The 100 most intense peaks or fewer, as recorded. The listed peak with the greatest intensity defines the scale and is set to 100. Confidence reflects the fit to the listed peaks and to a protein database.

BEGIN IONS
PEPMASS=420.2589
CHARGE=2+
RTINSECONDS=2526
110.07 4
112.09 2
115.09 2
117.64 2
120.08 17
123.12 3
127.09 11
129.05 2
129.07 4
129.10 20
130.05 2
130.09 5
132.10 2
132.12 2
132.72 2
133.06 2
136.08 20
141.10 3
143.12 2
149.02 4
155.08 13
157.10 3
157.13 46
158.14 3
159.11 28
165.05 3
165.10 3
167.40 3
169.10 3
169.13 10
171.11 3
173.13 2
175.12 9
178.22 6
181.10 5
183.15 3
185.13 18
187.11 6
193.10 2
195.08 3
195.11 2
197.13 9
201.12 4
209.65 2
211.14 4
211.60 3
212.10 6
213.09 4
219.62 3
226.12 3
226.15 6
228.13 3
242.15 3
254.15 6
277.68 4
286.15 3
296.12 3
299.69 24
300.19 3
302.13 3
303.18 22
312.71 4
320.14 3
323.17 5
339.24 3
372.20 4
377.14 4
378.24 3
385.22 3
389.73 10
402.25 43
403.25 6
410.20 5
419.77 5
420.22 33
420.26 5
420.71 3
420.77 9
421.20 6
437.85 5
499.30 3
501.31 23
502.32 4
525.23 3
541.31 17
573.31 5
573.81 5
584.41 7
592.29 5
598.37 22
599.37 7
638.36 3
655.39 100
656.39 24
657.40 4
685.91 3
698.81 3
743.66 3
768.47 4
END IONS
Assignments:
  175.12 y1 +R
  303.18 y3 +GA
  402.25 y4 +V
  501.31 y5 +V
  598.37 y6 +P
  299.69 y6 2+
  655.39 y7 +G
  768.47 y8 +L
  185.13 b2 +AL
  242.15 b3 +G
  286.15 y3-NH3
  385.22 y4-NH3
  638.36 y7-NH3
  157.13 a2
  127.09 internal GP-CO
  129.07 internal GA
  129.10 internal VG-CO
  143.12 internal LG-CO
  155.08 internal GP
  157.10 internal VG
  169.13 internal PV-CO
  171.11 internal LG
  197.13 internal PV
  228.13 internal VGA
  254.15 internal GPV
  112.09 immonium R-NH3
  158.14 a2 isotope
  300.19 y6 2+ isotope
  403.25 y4 isotope
  502.32 y5 isotope
  599.37 y6 isotope
  656.39 y7 isotope
  657.40 y7 2nd isotope
Putative IDs:
#1 ALGPVVGAR, firm, 99%
PTMs: none
Molecular formula: C37H66N12O10
Theoretical neutral mass: 838.5025 Da
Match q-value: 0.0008
Protein match: Zinc finger protein 213 (ZNF213, O14771)
Taxon: Homo sapiens
Measured neutral mass: 838.503 Da

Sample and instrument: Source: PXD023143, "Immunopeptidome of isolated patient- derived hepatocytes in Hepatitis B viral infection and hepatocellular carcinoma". Sample from Homo sapiens. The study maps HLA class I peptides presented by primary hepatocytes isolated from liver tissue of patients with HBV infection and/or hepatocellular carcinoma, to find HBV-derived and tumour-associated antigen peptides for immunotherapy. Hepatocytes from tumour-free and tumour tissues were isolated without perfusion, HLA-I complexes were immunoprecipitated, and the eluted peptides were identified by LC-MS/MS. Conditions of this sample: extract: HLA-I bound peptides (immunoprecipitation). Digestion protocol: none (no protease). Spectra were acquired by HCD fragmentation; the instrument was Orbitrap Fusion Lumos.